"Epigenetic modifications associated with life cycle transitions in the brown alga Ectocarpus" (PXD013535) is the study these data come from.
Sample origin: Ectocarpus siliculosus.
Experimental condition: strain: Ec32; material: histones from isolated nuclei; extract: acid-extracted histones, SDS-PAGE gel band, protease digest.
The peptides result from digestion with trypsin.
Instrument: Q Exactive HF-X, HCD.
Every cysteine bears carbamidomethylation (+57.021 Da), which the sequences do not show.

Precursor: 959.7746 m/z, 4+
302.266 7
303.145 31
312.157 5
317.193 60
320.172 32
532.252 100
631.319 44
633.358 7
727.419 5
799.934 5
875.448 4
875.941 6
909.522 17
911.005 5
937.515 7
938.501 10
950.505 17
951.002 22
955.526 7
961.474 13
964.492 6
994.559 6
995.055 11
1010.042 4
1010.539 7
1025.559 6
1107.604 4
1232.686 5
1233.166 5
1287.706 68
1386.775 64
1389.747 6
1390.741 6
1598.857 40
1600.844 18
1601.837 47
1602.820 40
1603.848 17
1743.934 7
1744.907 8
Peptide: IRLEEPQGALHQTFEVAVPPGVRPGQPFALIAGGQR
Certainty: 60%
Not ruled out: none close
Peaks accounted for: 909.522 (y18²⁺); 994.559 (y20²⁺ +AV); 1232.686 (y24²⁺); 1107.604 (b10); 875.448 (b15²⁺); 1010.042 (b18²⁺ +VAV); 1287.706 (y25-H2O²⁺); 1602.820 (b14-H2O); 1603.848 (b14-NH3); 955.526 (precursor-NH3⁴⁺); 995.055 (y20²⁺ isotope); 1010.539 (b18²⁺ isotope)
Probable co-eluting peptide: YRPDVPILAFTAAADAAR, charge 2, m/z 959.51; its peaks: 317.193 (y3); 320.172 (b2); 532.252 (b4); 631.319 (b5); 964.492 (y10); 1386.775 (y14); 1598.857 (y16); 1601.837 (b15)